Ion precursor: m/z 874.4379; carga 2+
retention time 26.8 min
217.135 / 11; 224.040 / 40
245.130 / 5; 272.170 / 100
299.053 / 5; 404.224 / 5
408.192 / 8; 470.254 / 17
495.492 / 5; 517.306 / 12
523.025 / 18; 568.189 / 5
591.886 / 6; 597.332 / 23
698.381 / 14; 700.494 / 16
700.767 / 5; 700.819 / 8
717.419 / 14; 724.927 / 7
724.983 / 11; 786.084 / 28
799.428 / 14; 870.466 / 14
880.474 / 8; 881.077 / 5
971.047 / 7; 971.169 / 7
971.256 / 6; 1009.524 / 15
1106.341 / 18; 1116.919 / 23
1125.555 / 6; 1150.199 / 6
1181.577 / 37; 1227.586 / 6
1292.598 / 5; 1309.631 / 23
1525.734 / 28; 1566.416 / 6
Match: MIYLDNQATTPIDPR
Probability correct: 99%
Molecular formula: C76H122N20O25S; Theoretical neutral mass: 1746.8611 Da; Mass error: +0.1 ppm; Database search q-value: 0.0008; Source protein: cysteine desulfurase (SS50377_15482, K7RUI6); Location: 1-15; Taxon: Spironucleus salmonicida; Neutral mass: 1746.861 Da; Order not shown by the fragments: M1-I2, D5-Q7, P11-D13, P14-R15
Matched peaks:
217.135 / 11 = a2; 224.040 / 40 = none
245.130 / 5 = b2; 272.170 / 100 = y2
299.053 / 5 = none; 404.224 / 5 = none
408.192 / 8 = b3; 470.254 / 17 = none
495.492 / 5 = none; 517.306 / 12 = none
523.025 / 18 = none; 568.189 / 5 = none
591.886 / 6 = none; 597.332 / 23 = y5
698.381 / 14 = y6; 700.494 / 16 = none
700.767 / 5 = none; 700.819 / 8 = none
717.419 / 14 = none; 724.927 / 7 = none
724.983 / 11 = none; 786.084 / 28 = none
799.428 / 14 = y7; 870.466 / 14 = y8
880.474 / 8 = none; 881.077 / 5 = none
971.047 / 7 = none; 971.169 / 7 = none
971.256 / 6 = none; 1009.524 / 15 = none
1106.341 / 18 = none; 1116.919 / 23 = none
1125.555 / 6 = none; 1150.199 / 6 = none
1181.577 / 37 = none; 1227.586 / 6 = y11
1292.598 / 5 = none; 1309.631 / 23 = none
1525.734 / 28 = none; 1566.416 / 6 = none

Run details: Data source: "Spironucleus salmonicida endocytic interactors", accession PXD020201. Sample species: Spironucleus salmonicida. Conditions of this sample: extract: native anti-HA co-immunoprecipitation eluate. The digesting enzyme was trypsin. These spectra were measured on Orbitrap Fusion Lumos.